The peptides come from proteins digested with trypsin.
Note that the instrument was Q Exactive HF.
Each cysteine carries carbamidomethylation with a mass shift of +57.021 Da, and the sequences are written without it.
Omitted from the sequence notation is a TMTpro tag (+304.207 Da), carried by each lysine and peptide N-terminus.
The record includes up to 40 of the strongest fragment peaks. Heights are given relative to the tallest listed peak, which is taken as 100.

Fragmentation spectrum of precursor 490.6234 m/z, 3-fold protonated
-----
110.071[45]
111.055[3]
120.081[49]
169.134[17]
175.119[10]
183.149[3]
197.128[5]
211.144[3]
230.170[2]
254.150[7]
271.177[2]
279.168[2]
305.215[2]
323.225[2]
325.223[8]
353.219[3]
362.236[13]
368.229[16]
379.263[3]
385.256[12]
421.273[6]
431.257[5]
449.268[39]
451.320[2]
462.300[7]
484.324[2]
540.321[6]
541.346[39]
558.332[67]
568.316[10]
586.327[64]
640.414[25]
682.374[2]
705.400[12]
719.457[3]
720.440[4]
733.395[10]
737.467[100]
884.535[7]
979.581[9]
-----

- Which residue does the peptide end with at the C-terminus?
  R, that is, arginine.

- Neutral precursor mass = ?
  1468.848 Da; that is (m/z − 1.00728) times 3.

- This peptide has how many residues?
  Residue count: 11.

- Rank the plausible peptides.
  GSHFPVGVPLR (prob. 99%)

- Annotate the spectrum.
  y(7) (737.467), a(3) (558.332), b(3) (586.327), F immonium (120.081), H immonium (110.071), b(2) (449.268), y(5) (541.346), y(6) (640.414), internal PV-CO (169.134), y(3)-NH3 (368.229), b(1) (362.236), a(4) (705.400), y(3) (385.256), b(4) (733.395), b(3)-H2O (568.316), y(1) (175.119), internal PVG (254.150), y(8) (884.535), a(2) (421.273), b(2)-H2O (431.257), internal PV (197.128), y(7)-NH3 (720.440), internal PL (211.144), internal PVGV (353.219), internal PL-CO (183.149), cleaved tag (305.215), y(4) (484.324), y(5)^2+ (271.177)

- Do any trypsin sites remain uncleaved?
  The peptide contains none.

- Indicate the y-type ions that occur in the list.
  y1, y3, y4, y5, y6, y7 and y8.